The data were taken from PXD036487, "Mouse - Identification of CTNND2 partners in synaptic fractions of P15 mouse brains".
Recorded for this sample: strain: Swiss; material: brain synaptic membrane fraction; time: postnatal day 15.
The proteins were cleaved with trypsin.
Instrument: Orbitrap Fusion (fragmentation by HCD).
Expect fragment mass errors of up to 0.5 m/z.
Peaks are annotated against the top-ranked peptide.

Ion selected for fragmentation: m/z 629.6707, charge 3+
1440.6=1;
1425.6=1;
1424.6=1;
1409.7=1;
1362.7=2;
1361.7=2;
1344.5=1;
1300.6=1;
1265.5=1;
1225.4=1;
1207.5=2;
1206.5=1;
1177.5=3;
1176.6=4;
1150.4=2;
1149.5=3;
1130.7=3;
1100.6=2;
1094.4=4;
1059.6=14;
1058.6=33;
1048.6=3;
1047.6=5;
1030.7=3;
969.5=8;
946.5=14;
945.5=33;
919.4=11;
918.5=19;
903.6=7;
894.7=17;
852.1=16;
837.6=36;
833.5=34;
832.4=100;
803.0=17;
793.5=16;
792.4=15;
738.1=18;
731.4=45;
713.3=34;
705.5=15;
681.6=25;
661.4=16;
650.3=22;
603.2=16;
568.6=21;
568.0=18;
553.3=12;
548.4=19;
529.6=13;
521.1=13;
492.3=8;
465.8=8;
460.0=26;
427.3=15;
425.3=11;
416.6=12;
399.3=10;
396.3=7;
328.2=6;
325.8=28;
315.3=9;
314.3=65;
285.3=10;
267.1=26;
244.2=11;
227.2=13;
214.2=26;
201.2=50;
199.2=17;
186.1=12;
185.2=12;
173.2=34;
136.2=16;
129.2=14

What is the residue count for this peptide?
It has 17 residues.

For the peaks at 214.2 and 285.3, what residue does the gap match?
Difference 71.1, in line with alanine (A) (residue mass 71.0).

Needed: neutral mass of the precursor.
Taking the proton mass 1.00728 off the m/z and then multiplying by 3 gives 1885.990 Da.

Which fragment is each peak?
129.2 (y1-H2O+) | 214.2 (b2+) | 267.1 (b3-H2O+) | 285.3 (b3+) | 396.3 (b4-NH3+) | 460.0 (y8++) | 492.3 (y13+++) | 681.6 (y12++) | 738.1 (y13++) | 837.6 (y15++) | 894.7 (y16++) | 918.5 (y8+) | 919.4 (y8+ isotope) | 969.5 (b9+) | 1030.7 (y9-NH3+) | 1047.6 (y9+) | 1176.6 (y10+) | 1177.5 (y10+ isotope) | 1300.6 (b12+) | 1361.7 (y12+) | 1362.7 (y12+ isotope)

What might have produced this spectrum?
1. VNAQIGKEEPSFVNINK: almost certain

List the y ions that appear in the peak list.
y8, y9, y10, y12, y13, y15 and y16.